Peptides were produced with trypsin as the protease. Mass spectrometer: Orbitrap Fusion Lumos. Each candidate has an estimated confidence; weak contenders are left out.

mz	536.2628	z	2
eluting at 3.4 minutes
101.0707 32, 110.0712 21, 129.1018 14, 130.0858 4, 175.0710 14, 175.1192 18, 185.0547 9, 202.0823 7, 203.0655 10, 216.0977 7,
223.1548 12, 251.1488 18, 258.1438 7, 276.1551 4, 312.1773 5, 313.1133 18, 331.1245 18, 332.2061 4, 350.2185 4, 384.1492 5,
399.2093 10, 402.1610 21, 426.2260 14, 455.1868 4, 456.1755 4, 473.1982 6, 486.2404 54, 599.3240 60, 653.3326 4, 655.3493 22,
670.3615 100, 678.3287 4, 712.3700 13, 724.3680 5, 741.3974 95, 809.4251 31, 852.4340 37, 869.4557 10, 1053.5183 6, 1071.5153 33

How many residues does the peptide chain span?
10 amino acid residues.

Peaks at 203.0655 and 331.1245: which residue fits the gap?
The distance between the peaks is 128.0590, which fits the residue mass of glutamine (Q), 128.0586.

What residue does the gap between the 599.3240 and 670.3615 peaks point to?
Gap: 71.0375 | Match: alanine (A) | Residue mass: 71.0371

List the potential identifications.
DSQAALSSHR (confidence 99%)

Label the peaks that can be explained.
immonium Q (101.0707) | immonium H (110.0712) | a2 (175.0710) | y1 (175.1192) | b2-H2O (185.0547) | b2 (203.0655) | int(SQ) (216.0977) | y2 (312.1773) | b3-H2O (313.1133) | b3 (331.1245) | b4-H2O (384.1492) | y3 (399.2093) | b4 (402.1610) | y8-H2O 2+ (426.2260) | b5-H2O (455.1868) | b5-NH3 (456.1755) | b5 (473.1982) | y4 (486.2404) | y5 (599.3240) | y6-NH3 (653.3326) | y6 (670.3615) | y7-NH3 (724.3680) | y7 (741.3974) | y8-NH3 (852.4340) | y8 (869.4557) | p (1071.5153)